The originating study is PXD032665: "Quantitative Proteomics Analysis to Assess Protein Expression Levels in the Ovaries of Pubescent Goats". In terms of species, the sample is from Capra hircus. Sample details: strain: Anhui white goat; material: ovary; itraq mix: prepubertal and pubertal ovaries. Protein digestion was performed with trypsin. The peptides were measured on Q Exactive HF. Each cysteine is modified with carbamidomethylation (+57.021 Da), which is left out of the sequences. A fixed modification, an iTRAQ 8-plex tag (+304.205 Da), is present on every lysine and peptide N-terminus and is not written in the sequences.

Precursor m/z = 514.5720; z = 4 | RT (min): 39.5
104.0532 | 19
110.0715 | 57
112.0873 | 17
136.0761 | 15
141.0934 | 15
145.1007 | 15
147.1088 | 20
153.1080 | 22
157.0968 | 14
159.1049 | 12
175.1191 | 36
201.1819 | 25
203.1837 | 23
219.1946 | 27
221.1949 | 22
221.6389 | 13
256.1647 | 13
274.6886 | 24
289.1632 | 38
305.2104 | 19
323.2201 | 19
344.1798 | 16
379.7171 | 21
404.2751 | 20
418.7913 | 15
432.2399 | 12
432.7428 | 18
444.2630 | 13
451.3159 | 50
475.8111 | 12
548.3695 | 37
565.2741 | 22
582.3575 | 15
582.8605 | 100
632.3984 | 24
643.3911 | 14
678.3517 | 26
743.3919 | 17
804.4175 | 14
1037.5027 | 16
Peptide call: VKGGVDVMLPK, probability 99%
Formula: C72[13C]21H163N22[15N]3O23S
Calculated mass: 2054.2690 Da
Precursor mass error: -4.9 ppm
Matched intensity: 35%
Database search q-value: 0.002
Protein's organism: Capra hircus
Observed mass: 2054.259 Da
Order taken from the database: V5-D6, M8-L9
Marked peaks: 451.3159 -> y1; 548.3695 -> y2; 274.6886 -> y2(2+); 404.2751 -> b1; 418.7913 -> b2(2+); 475.8111 -> b4(2+); 582.8605 -> b6(2+); 632.3984 -> b7(2+); 104.0532 -> Imm-M; 305.2104 -> whole tag